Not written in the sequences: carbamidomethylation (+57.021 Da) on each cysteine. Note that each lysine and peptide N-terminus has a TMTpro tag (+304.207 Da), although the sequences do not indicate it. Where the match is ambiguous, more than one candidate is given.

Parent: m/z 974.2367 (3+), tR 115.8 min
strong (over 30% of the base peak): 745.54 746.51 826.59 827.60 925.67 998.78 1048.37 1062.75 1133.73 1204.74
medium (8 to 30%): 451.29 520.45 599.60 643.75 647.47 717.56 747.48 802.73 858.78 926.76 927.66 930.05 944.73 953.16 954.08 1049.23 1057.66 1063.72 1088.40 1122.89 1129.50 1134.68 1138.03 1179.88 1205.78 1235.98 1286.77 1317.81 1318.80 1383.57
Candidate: QVDVPTLTGAFGILAAHVPTLQVLR [probable]
Calculated monoisotopic mass: 2919.6871 Da
Protein: ATP synthase F(1) complex subunit delta, mitochondrial (ATP5F1D, P30049)
Organism: Homo sapiens
Assigned peaks: 826.59: y7; 925.67: y8; 1062.75: y9; 1133.73: y10; 1204.74: y11; 1088.40: y21++; 1138.03: y22++; 647.47: b3; 746.51: b4; 944.73: b6; 1057.66: b7; 1286.77: b10; 717.56: b11++; 802.73: b13++; 930.05: b16++; 998.78: b17++; 1048.37: b18++; 1235.98: y24-H2O++; 747.48: b4 isotope; 827.60: y7 isotope; 926.76: y8 isotope; 1063.72: y9 isotope; 1134.68: y10 isotope; 1205.78: y11 isotope

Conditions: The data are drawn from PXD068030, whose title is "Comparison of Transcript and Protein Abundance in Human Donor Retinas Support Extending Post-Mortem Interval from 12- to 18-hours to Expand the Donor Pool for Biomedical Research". The sample derives from Homo sapiens. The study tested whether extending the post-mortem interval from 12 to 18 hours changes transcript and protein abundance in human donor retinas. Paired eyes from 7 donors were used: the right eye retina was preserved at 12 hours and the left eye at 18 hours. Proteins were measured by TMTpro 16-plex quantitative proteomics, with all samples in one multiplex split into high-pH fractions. Experimental condition: material: retina (macular punch inferior to fovea); mixed in multiplex: post-mortem interval 12 h and 18 h, 7 donors; fraction: high pH fraction 40% acetonitrile. Enzyme: trypsin. The fragmentation method was CID, and the measurements were made on Orbitrap Eclipse. Fragment m/z values are accurate only to about 0.5.